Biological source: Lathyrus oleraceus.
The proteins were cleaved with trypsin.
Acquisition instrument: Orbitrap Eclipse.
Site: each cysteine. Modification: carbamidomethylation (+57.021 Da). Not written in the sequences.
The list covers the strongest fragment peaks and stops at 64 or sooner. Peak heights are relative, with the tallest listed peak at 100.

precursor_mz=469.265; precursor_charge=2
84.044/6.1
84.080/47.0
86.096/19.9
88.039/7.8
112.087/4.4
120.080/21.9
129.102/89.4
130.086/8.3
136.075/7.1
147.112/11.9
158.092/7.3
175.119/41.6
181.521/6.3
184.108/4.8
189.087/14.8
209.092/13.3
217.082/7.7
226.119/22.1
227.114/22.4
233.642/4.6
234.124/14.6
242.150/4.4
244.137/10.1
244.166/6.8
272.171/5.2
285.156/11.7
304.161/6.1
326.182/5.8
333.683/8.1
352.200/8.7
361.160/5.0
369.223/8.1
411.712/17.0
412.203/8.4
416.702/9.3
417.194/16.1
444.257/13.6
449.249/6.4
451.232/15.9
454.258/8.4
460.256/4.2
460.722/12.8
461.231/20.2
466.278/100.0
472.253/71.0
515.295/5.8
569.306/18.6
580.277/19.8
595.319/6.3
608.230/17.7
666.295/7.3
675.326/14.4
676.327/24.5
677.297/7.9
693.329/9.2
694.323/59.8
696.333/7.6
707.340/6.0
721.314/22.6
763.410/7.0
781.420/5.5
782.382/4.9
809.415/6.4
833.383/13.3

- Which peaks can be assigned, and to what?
  175.119 y1 +R; 272.171 y2 +P; 369.223 y3 +P; 466.278 y4 +P; 233.642 y4++; 595.319 y5 +E; 244.137 b2 +SR; 472.253 b4 +VE; 569.306 b5 +P; 285.156 b5++; 333.683 b6++ +P; 763.410 b7 +P; 158.092 y1-NH3; 352.200 y3-NH3; 449.249 y4-NH3; 227.114 b2-NH3; 326.182 b3-NH3; 444.257 a4; 460.256 precursor-H2O++; 84.044 immonium E-H2O; 112.087 immonium R-NH3

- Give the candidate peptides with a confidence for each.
  1. SRVEPPPR, 0.99

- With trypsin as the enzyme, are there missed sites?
  1, on the C-terminal side of R2.

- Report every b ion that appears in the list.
  b2, b4, b5, b6 and b7.